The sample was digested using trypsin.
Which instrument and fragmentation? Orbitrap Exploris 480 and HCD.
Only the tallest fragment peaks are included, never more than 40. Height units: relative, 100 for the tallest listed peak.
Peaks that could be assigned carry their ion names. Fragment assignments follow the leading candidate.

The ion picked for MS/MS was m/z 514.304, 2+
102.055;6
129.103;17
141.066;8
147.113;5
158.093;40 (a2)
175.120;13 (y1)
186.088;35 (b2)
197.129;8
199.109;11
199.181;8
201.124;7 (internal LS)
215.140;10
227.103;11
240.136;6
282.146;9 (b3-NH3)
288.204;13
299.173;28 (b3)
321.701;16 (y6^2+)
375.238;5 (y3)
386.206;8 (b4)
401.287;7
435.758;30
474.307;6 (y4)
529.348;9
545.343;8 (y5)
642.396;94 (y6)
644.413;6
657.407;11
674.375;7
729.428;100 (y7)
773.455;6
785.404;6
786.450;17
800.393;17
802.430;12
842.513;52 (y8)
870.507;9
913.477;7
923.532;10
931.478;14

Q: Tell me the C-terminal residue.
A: That is arginine (R).

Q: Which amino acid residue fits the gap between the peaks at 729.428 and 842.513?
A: The difference is 113.085, which corresponds to leucine or isoleucine (L/I), residue mass 113.084.

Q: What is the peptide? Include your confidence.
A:
1. NALSPAVISR	0.99
Apparently also in the isolation window: ELEQQIIR (2+, m/z 514.80): y2 288.204, y3 401.287, y4 529.348, y5 657.407, y6 786.450